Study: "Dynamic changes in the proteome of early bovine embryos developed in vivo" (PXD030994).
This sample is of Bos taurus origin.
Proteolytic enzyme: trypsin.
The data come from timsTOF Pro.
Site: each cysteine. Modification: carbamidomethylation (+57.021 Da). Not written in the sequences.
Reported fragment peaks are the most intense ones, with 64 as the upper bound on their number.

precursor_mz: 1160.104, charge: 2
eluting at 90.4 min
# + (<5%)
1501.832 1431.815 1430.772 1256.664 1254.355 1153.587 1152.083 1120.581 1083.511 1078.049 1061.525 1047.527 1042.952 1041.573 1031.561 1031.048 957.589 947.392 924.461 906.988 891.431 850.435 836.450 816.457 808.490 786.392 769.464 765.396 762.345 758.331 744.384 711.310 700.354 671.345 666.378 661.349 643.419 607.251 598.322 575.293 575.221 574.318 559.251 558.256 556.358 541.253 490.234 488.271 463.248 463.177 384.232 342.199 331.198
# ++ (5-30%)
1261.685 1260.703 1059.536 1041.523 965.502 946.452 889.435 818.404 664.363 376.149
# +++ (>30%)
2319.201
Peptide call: LIDM[Oxidation]LSEAGLPVVEATSFVSPK - 0.90
Modified residues: oxidation on M4; Molecular formula: C104H171N23O34S; Calculated monoisotopic mass: 2318.2080 Da; Matched intensity: 59%; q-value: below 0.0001; Taxon: Bos taurus; Residues whose order the peaks leave open: L1-D3, M4-E7, P11-V13, A15-T16, S17-V19, S20-K22
Labelled peaks: y3 331.198, b3 342.199, y6 664.363, b6-18 671.345, b7 818.404, y8 836.450, y17-18^2+ 850.435, b8 889.435, y18-18^2+ 906.988, b9 946.452, y9 965.502, b10-18 1041.523, y10-17 1047.527, b10 1059.536, y12 1260.703, y14 1430.772, y15 1501.832, precursor 2319.201